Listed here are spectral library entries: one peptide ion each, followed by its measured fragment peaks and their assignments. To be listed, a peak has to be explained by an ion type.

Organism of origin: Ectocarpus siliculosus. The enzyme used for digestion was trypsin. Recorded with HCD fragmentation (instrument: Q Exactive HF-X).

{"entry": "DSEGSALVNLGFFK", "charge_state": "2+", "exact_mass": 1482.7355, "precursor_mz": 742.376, "peaks": [[824.467,100,"y7"],[725.399,83,"y6"],[937.550,74,"y8"],[1008.588,60,"y9"],[1152.642,59,"y11"],[498.272,58,"y4"],[314.098,55,"b3-H2O"],[203.067,45,"b2"],[175.072,43,"a2"],[185.056,40,"b2-H2O"],[294.182,38,"y2"],[120.081,34,"imm(F)"],[611.357,32,"y5"],[529.189,30,"b6-H2O"],[1095.618,30,"y10"],[199.072,26,"SE-H2O internal"],[147.113,25,"y1"],[274.103,24,"SEG internal"],[256.093,20,"SEG-H2O internal"],[441.251,20,"y3"],[129.103,18,"y1-H2O"],[187.071,18,"EG internal"],[371.120,16,"b4-H2O"],[389.131,16,"b4"],[217.082,15,"SE internal"],[458.154,14,"b5-H2O"],[547.199,13,"b6"],[708.373,12,"y6-NH3"],[332.108,12,"b3"],[130.087,11,"y1-NH3"],[660.279,11,"b7"],[285.157,10,"NLG internal"],[228.136,9,"NL internal"],[476.159,8,"b5"],[1281.687,8,"y12"],[327.202,8,"LVN internal"],[642.275,8,"b7-H2O"],[432.227,7,"NLGF internal"],[329.182,7,"GSAL internal"],[169.062,6,"EG-H2O internal"],[1134.622,6,"y11-H2O"]]}
Conf.: 99%

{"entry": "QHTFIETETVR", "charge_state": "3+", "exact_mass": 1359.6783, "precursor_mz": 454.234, "peaks": [[605.325,100,"y5"],[375.235,92,"y3"],[175.119,90,"y1"],[102.055,69,"imm(E)"],[120.081,67,"imm(F)"],[504.278,65,"y4"],[716.356,57,"y6-H2O"],[496.229,48,"b4-H2O"],[514.240,48,"b4"],[101.071,38,"a1"],[734.366,38,"y6"],[110.072,36,"imm(H)"],[497.218,35,"b4-NH3"],[249.098,31,"b2-NH3"],[274.187,28,"y2"],[350.143,28,"b3-NH3"],[266.125,22,"b2"],[486.267,21,"y4-H2O"],[627.323,20,"b5"],[367.171,19,"b3"],[609.310,18,"b5-H2O"],[248.114,17,"b2-H2O"],[158.092,14,"y1-NH3"]]}
Conf.: 99%